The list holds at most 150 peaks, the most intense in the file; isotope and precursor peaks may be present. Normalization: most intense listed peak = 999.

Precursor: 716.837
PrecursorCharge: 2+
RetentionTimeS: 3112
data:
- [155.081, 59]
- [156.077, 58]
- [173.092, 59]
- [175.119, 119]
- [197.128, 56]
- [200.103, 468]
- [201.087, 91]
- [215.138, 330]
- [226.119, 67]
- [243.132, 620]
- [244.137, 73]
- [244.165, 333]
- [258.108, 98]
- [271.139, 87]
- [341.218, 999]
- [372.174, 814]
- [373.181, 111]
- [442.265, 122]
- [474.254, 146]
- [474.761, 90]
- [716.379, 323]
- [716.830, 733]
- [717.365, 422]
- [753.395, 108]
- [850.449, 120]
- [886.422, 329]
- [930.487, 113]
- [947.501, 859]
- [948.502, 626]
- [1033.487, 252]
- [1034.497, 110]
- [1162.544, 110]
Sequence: AAGAEFSQNDTPPK
Assignment confidence: 99%
Next best: none found
Modifications: none | Theoretical neutral mass: 1431.6630 Da | Bonds covered: 7 of 13 | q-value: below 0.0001 | Precursor neutral mass: 1431.659 Da
Ions assigned: 173.09 [internal AE-CO] | 200.10 [b3] | 201.09 [internal AE] | 244.17 [y2] | 258.11 [internal GAE] | 271.14 [b4] | 341.22 [y3] | 442.27 [y4] | 886.42 [y8] | 1033.49 [y9] | 1034.50 [y9 isotope] | 1162.54 [y10]
Likely co-fragmented peptide: IEEIPPHNINQK [z=2] - 243.13 [b2] | 372.17 [b3] | 753.40 [y6] | 850.45 [y7] | 947.50 [y8]

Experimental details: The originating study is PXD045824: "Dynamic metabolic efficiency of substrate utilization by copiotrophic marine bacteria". Species in the dataset: Alteromonas macleodii and Ruegeria pomeroyi DSS-3. Sample conditions: strain: DSS-3; material: cells; medium: acetate. Proteolysis was carried out with trypsin. Data acquired on Orbitrap Fusion.